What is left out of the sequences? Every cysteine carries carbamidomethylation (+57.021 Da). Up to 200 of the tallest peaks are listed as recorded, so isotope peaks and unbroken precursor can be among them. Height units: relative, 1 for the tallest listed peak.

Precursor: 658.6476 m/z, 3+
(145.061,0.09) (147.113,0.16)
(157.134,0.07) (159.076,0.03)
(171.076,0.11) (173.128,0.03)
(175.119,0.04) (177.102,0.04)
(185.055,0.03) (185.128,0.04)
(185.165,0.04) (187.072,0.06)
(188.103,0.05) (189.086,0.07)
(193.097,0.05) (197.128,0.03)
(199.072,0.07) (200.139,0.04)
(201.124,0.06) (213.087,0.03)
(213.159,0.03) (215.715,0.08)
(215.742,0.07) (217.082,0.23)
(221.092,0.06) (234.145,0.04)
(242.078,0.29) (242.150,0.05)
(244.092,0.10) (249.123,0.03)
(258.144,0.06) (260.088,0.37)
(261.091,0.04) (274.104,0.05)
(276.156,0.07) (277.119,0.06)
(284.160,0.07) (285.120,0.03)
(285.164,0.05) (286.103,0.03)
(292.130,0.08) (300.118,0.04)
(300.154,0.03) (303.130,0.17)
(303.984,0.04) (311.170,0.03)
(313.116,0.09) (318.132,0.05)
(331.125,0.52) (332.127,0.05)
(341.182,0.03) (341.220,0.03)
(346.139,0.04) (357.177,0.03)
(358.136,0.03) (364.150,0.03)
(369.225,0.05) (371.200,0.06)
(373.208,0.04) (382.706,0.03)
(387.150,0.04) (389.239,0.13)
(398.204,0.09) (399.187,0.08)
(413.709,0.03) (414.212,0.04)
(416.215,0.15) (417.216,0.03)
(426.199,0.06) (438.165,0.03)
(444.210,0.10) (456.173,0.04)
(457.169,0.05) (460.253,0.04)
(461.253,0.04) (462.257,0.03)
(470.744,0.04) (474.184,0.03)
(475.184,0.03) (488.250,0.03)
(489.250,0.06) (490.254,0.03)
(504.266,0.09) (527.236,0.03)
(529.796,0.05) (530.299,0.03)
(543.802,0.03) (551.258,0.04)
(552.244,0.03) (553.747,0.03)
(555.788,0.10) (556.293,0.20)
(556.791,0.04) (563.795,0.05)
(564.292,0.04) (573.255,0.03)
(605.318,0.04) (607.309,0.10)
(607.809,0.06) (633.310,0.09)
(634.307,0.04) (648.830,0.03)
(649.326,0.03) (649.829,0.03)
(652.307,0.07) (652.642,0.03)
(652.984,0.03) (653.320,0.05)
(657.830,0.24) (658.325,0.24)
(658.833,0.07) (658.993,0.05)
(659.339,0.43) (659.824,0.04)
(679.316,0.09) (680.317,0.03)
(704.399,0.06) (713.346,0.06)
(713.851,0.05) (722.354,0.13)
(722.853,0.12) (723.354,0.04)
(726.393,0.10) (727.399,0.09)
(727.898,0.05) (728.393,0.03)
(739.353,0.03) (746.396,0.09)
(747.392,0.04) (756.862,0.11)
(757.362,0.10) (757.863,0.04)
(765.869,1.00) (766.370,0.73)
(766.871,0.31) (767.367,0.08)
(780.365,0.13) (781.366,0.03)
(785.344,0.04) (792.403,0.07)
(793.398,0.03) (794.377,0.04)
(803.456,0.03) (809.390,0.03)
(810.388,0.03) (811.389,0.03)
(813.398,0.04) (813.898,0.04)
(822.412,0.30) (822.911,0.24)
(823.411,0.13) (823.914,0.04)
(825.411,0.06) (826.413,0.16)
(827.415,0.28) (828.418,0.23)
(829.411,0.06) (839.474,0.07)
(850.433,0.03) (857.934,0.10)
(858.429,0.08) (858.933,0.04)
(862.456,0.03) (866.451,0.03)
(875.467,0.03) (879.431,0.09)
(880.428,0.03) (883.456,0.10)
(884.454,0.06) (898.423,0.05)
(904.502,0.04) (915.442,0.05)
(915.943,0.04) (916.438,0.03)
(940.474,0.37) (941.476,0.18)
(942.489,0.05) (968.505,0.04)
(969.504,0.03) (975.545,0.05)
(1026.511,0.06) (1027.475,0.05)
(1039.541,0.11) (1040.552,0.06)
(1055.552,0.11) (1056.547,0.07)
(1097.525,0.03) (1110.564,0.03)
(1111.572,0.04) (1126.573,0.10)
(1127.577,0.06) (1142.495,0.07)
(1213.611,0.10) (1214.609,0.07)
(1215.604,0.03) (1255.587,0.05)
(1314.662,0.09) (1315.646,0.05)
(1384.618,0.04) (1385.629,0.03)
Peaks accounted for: [(147.113, "y1 +K"), (276.156, "y2 +E"), (389.239, "y3 +L"), (504.266, "y4 +D"), (633.310, "y5 +E"), (746.396, "y6 +I"), (883.456, "y7 +H"), (940.474, "y8 +G"), (470.744, "y8 2+"), (1039.541, "y9 +V"), (1126.573, "y10 +S"), (563.795, "y10 2+"), (1213.611, "y11 +S"), (607.309, "y11 2+"), (1314.662, "y12 +T"), (722.354, "y13 2+ +E"), (765.869, "y14 2+ +S"), (822.412, "y15 2+ +I"), (857.934, "y16 2+ +A"), (915.442, "y17 2+ +D"), (145.061, "b2 +GS"), (260.088, "b3 +D"), (331.125, "b4 +A"), (444.210, "b5 +I"), (258.144, "y2-H2O"), (648.830, "y12-H2O 2+"), (649.326, "y12-NH3 2+"), (713.346, "y13-H2O 2+"), (756.862, "y14-H2O 2+"), (813.398, "y15-H2O 2+"), (242.078, "b3-H2O"), (313.116, "b4-H2O"), (426.199, "b5-H2O"), (303.130, "a4"), (416.215, "a5"), (157.134, "int. AI-CO"), (159.076, "int. DA-CO"), (171.076, "int. TS-H2O"), (173.128, "int. IS-CO"), (185.128, "int. AI"), (187.072, "int. DA"), (189.086, "int. TS"), (199.072, "int. SE-H2O"), (201.124, "int. IS"), (217.082, "int. SE"), (274.104, "int. SDA"), (300.118, "int. SET-H2O"), (300.154, "int. DAI"), (318.132, "int. SET"), (261.091, "b3 iso1"), (332.127, "b4 iso1"), (417.216, "a5 iso1"), (564.292, "y10 2+ iso1"), (607.809, "y11 2+ iso1"), (649.829, "y12-NH3 2+ iso1"), (713.851, "y13-H2O 2+ iso1"), (722.853, "y13 2+ iso1"), (723.354, "y13 2+ iso2"), (757.362, "y14-H2O 2+ iso1"), (757.863, "y14-H2O 2+ iso2"), (766.370, "y14 2+ iso1"), (766.871, "y14 2+ iso2"), (767.367, "y14 2+ iso3"), (813.898, "y15-H2O 2+ iso1"), (822.911, "y15 2+ iso1"), (823.411, "y15 2+ iso2"), (823.914, "y15 2+ iso3"), (858.429, "y16 2+ iso1"), (858.933, "y16 2+ iso2"), (884.454, "y7 iso1"), (915.943, "y17 2+ iso1"), (916.438, "y17 2+ iso2"), (941.476, "y8 iso1"), (1040.552, "y9 iso1"), (1127.577, "y10 iso1"), (1214.609, "y11 iso1"), (1215.604, "y11 iso2")]
First choice: GSDAISETSSVGHIEDLEK (0.99)
PTMs: none
Monoisotopic mass: 1972.9225 Da
Error: -0.8 ppm
Cleavages seen: 17 of 18
Order taken from the database: G1-S2
Probably co-isolated: DQHGLQLQSEINQLHSK (3+, m/z 659.00): y2 234.145, b2 244.092, b5 551.258, b6 679.316, y6 726.393, b7 792.403, y7 839.474, y9 1055.552

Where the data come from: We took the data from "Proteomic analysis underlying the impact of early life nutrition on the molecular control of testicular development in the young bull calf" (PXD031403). In terms of species, the sample is from Bos taurus. The sample: material: testes parenchyma. Protein digestion was performed with trypsin. MS instrument: Q Exactive | fragmentation: HCD.